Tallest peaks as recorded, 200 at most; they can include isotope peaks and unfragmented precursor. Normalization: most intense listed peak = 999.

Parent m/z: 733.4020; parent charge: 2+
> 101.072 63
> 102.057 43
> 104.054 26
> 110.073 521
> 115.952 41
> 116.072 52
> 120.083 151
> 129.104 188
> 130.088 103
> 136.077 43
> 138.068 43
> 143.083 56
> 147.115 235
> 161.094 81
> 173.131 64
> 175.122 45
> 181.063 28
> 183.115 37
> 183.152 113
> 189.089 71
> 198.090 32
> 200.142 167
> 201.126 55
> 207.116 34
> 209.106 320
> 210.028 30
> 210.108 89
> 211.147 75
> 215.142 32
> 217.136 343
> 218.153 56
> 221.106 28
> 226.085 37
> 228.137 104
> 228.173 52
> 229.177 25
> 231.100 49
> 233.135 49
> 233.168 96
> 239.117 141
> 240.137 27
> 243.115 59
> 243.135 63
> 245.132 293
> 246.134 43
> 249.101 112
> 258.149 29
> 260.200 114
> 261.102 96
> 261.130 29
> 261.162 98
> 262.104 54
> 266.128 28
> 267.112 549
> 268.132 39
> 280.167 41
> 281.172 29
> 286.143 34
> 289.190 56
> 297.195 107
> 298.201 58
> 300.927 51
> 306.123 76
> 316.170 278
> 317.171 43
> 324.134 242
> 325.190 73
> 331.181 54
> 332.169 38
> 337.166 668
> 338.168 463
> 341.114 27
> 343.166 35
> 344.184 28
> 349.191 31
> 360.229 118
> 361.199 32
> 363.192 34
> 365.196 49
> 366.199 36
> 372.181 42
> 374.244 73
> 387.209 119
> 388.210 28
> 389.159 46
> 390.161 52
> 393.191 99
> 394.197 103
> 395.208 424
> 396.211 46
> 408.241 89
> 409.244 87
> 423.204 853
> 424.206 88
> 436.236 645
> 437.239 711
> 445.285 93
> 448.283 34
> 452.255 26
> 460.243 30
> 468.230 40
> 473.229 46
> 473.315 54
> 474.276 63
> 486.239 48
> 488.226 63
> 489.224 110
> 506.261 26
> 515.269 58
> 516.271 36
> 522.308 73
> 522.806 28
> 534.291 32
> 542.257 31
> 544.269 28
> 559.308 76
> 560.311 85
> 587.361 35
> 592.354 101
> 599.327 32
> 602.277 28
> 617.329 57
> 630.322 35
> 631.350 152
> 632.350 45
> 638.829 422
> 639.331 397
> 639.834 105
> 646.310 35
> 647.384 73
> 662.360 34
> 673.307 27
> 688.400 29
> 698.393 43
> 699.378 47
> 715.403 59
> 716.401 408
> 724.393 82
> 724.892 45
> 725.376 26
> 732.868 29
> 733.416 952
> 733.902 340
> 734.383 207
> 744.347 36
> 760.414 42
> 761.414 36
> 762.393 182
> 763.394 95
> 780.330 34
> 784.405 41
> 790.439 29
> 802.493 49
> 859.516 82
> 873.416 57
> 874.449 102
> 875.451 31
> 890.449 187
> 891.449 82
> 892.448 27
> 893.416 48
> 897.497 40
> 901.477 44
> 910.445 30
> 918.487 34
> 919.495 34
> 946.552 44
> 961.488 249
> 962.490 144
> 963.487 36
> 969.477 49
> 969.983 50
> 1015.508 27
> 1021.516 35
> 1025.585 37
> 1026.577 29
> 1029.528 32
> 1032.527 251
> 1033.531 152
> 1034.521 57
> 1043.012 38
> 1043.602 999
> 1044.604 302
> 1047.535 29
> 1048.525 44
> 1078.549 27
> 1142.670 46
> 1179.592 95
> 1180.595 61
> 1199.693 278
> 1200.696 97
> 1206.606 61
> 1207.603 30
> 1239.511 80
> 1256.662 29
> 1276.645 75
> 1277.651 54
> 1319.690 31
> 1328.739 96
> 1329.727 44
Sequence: HEGVPSGPIFGQLK
How sure: high, 99%
Modifications: none
Elemental formula: C67H104N18O19
Calculated monoisotopic mass: 1464.7725 Da
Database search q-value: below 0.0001
Neutral mass: 1464.789 Da
Order not shown by the fragments: P8-I9
Fragment ions: immonium Q = 101.072, immonium E = 102.057, immonium H = 110.073, immonium F = 120.083, y1-H2O = 129.104, y1-NH3 = 130.088, y1 = 147.115, a2 = 239.117, b2-H2O = 249.101, y2 = 260.200, b2 = 267.112, internal EGV-H2O = 268.132, internal EGV = 286.143, b3-H2O = 306.123, b3 = 324.134, b8-H2O(2+) = 372.181, a4 = 395.208, a4 M+1 = 396.211, b4 = 423.204, b4 M+1 = 424.206, y4 = 445.285, internal PSGPI = 452.255, y10(2+) = 522.308, y10(2+) M+1 = 522.806, y5 = 592.354, internal PSGPIF = 599.327, p-H2O(2+) = 724.393, p-H2O(2+) M+1 = 724.892, y7 = 802.493, y8 = 859.516, b9 = 874.449, b9 M+1 = 875.451, y9 = 946.552, b10 = 1021.516, y10-H2O = 1025.585, y10 = 1043.602, y10 M+1 = 1044.604, b11 = 1078.549, y11 = 1142.670, y12 = 1199.693, y12 M+1 = 1200.696, b12 = 1206.606, b12 M+1 = 1207.603, b13 = 1319.690, y13 = 1328.739

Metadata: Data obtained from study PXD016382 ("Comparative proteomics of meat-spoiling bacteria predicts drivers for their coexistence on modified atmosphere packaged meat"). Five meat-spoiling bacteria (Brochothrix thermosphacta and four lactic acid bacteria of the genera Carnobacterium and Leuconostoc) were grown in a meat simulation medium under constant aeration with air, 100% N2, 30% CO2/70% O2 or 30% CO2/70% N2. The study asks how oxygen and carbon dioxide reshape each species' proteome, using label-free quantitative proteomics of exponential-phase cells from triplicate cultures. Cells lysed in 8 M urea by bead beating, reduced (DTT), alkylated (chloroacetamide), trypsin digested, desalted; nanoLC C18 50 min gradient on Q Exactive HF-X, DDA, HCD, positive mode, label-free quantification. Sample details: material: bacterial cells; medium: meat simulation medium; time: exponential growth phase. Cleaved with trypsin. The measurements used Q Exactive HF-X as the mass spectrometer and HCD for fragmentation.